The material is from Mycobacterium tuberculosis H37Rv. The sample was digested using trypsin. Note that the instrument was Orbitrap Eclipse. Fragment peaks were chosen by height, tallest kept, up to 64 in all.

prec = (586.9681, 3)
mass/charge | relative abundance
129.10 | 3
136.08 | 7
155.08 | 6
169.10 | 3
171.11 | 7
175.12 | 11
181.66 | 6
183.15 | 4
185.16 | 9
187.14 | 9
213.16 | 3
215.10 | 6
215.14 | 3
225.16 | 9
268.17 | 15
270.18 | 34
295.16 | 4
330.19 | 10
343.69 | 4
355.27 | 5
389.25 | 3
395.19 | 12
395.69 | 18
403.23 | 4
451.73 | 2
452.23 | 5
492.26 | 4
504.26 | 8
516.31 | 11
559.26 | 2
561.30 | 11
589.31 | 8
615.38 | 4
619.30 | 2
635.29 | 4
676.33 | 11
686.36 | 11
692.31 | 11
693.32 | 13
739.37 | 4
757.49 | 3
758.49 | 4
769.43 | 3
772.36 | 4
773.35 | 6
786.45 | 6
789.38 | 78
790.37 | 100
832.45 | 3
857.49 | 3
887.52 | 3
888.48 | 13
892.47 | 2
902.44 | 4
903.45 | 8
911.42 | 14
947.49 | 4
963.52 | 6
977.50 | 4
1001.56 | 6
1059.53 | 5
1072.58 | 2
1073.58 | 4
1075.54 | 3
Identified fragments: 175.12 is y1 +R, 403.23 is y3 +VE, 516.31 is y4 +I, 615.38 is y5 +V, 786.45 is y7 +GN, 857.49 is y8 +A, 215.14 is b2 +TL, 187.14 is a2
Sequence: TLGTDAVDEAGNVIVER
Match probability: 0.90
Elemental formula: C73H123N21O29 | Theoretical neutral mass: 1757.8796 Da | Precursor mass error: +1.7 ppm | Share of listed intensity explained: 8% | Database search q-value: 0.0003 | Source protein: DNA-directed RNA polymerase subunit beta' (rpoC, P9WGY7) | Species: Mycobacterium tuberculosis | Observed mass: 1757.882 Da
Likely also present: GDLRGEPADYPPPGYR (3+), giving 492.26 is y4, 589.31 is y5, 686.36 is y6, 911.42 is b9